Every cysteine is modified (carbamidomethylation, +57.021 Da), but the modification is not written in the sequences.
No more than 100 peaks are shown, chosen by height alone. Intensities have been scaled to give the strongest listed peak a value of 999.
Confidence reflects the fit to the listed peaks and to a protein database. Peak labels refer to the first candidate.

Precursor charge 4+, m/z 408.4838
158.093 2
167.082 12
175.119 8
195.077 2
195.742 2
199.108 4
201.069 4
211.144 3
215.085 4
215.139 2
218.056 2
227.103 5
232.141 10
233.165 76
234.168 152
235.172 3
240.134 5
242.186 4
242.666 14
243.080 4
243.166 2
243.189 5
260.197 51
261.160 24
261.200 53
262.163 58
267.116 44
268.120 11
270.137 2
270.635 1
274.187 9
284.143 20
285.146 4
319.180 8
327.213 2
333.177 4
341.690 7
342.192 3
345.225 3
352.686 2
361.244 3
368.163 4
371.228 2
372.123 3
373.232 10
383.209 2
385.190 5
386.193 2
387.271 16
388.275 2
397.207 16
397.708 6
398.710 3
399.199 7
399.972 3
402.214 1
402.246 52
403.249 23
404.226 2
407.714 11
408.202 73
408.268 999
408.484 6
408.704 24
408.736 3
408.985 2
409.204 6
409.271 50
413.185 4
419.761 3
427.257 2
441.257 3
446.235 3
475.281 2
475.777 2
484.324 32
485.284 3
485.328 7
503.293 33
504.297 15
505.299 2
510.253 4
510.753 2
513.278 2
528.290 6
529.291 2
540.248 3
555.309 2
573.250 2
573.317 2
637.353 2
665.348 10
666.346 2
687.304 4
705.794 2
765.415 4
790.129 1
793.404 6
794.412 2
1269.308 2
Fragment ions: y1 +R (175.119); y2 +V (274.187); y3 +L (387.271); y4 +P (484.324); y4^2 (242.666); y7^2 +PEK (419.761); b3 +RLG (327.213); b4 +N (441.257); b5 +S (528.290); b6 +H (665.348); b6^2 (333.177); b7 +Q (793.404); b7^2 (397.207); b9^2 +PE (510.253); y1-17 (158.093); y8-17^2 (475.281); a6 (637.353); a7 (765.415); prec-17^4 (404.226); prec^4 (408.484); y4^2+i (243.166); y3+i (388.275); b7^2+i (397.708); prec^4+i (408.736); prec^4+2i (408.985); y4+i (485.328); b9^2+i (510.753); b5+i (529.291); b6+i (666.346); b7+i (794.412)
Proposed sequence: RLGNSHQPEKPLVR - very high, 99%
Mods: none | Molecular formula: C70H119N25O20 | Calculated mass: 1629.9063 Da | Mass error: -0.1 ppm | Bonds covered: 10 of 13 | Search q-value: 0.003 | Protein match: Double-strand break repair protein MRE11 (MRE11, P49959) | Protein's organism: Homo sapiens | Observed mass: 1629.906 Da | Specificity: one end was not made by the enzyme | Residues whose order the peaks leave open: R1-G3, P8-E9

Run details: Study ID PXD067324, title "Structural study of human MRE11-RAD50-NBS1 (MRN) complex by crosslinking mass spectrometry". Organism of origin: Homo sapiens. The sample: material: purified recombinant MRN complex with ATM and DNA; strain: Expi293F (expression host); treatment: BS3 crosslinking with 80 bp dsDNA, ATP and ATM; extract: in-gel trypsin digest. Digestion enzyme: trypsin. These spectra were measured on Orbitrap Exploris 480. Fragment m/z values are singly charged equivalents where a charge could be assigned, and as recorded otherwise.